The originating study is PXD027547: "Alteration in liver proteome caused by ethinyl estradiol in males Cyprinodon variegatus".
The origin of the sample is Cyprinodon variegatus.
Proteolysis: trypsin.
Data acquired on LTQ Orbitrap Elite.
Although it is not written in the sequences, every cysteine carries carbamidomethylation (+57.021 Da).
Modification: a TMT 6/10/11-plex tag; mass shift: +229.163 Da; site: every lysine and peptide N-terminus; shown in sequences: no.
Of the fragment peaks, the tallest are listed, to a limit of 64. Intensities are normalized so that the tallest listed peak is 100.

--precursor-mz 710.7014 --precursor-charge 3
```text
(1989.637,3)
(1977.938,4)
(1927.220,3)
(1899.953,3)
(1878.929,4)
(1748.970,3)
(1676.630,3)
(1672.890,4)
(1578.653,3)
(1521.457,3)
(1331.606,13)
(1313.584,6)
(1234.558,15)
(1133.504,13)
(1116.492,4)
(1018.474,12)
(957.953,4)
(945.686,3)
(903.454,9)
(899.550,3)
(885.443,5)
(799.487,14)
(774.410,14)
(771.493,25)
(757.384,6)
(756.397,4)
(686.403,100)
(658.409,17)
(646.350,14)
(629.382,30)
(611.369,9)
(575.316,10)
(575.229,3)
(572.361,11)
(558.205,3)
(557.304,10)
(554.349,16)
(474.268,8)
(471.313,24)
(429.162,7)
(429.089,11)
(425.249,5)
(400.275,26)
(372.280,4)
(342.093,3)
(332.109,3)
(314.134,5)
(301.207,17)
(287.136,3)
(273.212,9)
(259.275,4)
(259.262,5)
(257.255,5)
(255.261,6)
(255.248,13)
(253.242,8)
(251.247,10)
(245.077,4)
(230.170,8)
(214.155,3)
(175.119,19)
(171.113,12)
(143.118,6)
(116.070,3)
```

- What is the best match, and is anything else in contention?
  AVATGGIPTDDEQATGLER, confident

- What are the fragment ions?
  y1 at 175.119, y4 at 474.268, y5 at 575.316, y6 at 646.350, y7 at 774.410, y8 at 903.454, y9 at 1018.474, y10 at 1133.504, y11 at 1234.558, y12 at 1331.606, b1 at 301.207, b2 at 400.275, b3 at 471.313, b4 at 572.361, b5 at 629.382, b6 at 686.403, b7 at 799.487, y2-NH3 at 287.136, y5-H2O at 557.304, y7-H2O at 756.397, y7-NH3 at 757.384, y8-H2O at 885.443, b4-H2O at 554.349, b5-H2O at 611.369, a1 at 273.212, a2 at 372.280, a6 at 658.409, a7 at 771.493, int. VA-CO at 143.118, int. VA at 171.113, int. DE at 245.077, int. PTD at 314.134, int. TDD at 332.109, int. PTDD at 429.162, int. PTDDE at 558.205, tag ion at 230.170

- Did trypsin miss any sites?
  The peptide contains none.